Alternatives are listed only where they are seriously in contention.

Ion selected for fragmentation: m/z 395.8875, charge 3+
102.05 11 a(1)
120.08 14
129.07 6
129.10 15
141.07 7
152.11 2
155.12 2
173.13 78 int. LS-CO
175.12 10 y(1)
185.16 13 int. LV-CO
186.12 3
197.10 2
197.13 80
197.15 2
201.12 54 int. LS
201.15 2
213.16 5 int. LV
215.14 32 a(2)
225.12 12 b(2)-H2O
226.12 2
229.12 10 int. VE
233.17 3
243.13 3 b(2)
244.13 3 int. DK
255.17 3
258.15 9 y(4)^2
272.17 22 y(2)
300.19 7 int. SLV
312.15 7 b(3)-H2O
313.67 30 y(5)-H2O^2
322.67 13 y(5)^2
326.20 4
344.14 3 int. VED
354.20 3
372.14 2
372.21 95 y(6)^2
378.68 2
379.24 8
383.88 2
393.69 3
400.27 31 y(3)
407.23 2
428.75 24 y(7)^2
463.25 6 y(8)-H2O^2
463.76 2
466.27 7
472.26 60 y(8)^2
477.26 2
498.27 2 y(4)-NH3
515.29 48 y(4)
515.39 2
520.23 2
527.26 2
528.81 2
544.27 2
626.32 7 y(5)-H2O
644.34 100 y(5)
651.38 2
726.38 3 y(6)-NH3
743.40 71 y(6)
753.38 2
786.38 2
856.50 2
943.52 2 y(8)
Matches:
  ELSLVEDKPR 0.99
PTMs: none
Elemental formula: C51H88N14O18
Calculated monoisotopic mass: 1184.6401 Da
Explained intensity: 79%
Backbone bonds with an ion: 8 of 9
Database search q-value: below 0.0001
Protein match: HlyD family efflux transporter periplasmic adaptor subunit (Amuc_0359, B2UMZ2)
Residues: 177-186

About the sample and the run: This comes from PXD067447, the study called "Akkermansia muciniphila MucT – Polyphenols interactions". The biological source of the sample is Akkermansia muciniphila ATCC BAA-835. Experimental condition: strain: MucT (ATCC BAA-835); material: cells; medium: basal medium; treatment: vehicle control; time: 21 h. The proteins had been digested by trypsin. Spectra were acquired by HCD fragmentation; the instrument was Orbitrap Exploris 480.